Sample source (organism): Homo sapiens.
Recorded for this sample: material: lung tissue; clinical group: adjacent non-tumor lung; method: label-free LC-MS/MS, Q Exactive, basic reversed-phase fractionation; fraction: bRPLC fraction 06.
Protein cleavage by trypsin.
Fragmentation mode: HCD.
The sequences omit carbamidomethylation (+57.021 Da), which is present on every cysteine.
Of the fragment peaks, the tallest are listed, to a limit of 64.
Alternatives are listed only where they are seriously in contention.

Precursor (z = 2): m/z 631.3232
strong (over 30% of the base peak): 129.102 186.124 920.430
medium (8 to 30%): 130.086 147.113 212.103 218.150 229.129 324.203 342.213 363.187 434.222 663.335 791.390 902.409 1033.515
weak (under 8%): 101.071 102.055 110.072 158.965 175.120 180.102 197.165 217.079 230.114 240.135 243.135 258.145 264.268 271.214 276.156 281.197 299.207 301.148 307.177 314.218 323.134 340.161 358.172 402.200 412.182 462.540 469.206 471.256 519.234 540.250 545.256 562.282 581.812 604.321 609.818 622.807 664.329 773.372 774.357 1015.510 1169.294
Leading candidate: [Carbamyl]-GKIEQTQASEK [0.99]
Modifications: carbamylation on the N-terminus
Monoisotopic mass: 1260.6310 Da
Error: +0.7 ppm
Matched intensity: 72%
Bond coverage: 9 of 10
Protein's organism: Homo sapiens
Measured neutral mass: 1260.632 Da
Explained peaks: 129.102 y1-H2O | 920.430 y8 | 229.129 b2 | 147.113 y1 | 1033.515 y9 | 324.203 b3-H2O | 663.335 y6 | 212.103 b2-NH3 | 342.213 b3 | 363.187 y3 | 130.086 y1-NH3 | 434.222 y4 | 791.390 y7 | 774.357 y7-NH3 | 562.282 y5 | 258.145 y2-H2O | 340.161 internal QTQ-H2O | 230.114 internal QT | 276.156 y2 | 358.172 internal QTQ | 314.218 a3 | 622.807 parent-NH3^2+ | 301.148 internal TQA | 471.256 b4 | 102.055 immonium E | 243.135 internal IE | 773.372 y7-H2O | 545.256 y5-NH3 | 1015.510 y9-H2O | 101.071 immonium Q